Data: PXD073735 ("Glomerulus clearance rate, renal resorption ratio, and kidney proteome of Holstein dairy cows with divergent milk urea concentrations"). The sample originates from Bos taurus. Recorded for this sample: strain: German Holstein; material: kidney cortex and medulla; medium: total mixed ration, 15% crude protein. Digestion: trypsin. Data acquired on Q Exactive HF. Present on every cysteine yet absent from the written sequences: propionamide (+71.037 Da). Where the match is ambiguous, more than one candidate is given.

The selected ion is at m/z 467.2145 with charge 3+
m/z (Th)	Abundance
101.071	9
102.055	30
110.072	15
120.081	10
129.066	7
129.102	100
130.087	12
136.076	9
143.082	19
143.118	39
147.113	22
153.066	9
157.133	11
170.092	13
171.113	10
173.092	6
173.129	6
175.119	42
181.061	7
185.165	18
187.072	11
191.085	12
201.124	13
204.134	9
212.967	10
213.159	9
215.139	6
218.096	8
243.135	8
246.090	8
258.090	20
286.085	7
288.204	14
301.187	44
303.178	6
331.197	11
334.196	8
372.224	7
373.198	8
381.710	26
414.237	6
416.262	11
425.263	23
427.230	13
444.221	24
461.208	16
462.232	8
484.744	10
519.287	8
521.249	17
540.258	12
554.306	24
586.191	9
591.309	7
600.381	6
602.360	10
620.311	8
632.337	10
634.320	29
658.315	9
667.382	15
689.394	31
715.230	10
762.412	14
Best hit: QCEDGELEHLR, firm
Molecular formula: C56H90N18O22S | Calculated monoisotopic mass: 1398.6198 Da | Error: +1.4 ppm | Bonds covered: 7 of 10 | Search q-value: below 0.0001 | Protein match: Complement component C7 (C7, F1N045) | Position in protein: 544-554 | Measured neutral mass: 1398.622 Da | Order not fixed by the main ion series: Q1-E3, G5-E6
Fragment ions: 101.071 = a1 | 102.055 = imm E | 110.072 = imm H | 175.119 = y1 | 286.085 = b2-17 | 288.204 = y2 | 334.196 = y5^2 | 425.263 = y3 | 427.230 = y7^2 | 461.208 = p-18^3 | 484.744 = y8^2 | 540.258 = y9-18^2 | 554.306 = y4 | 586.191 = b5-18 | 667.382 = y5 | 715.230 = b6-18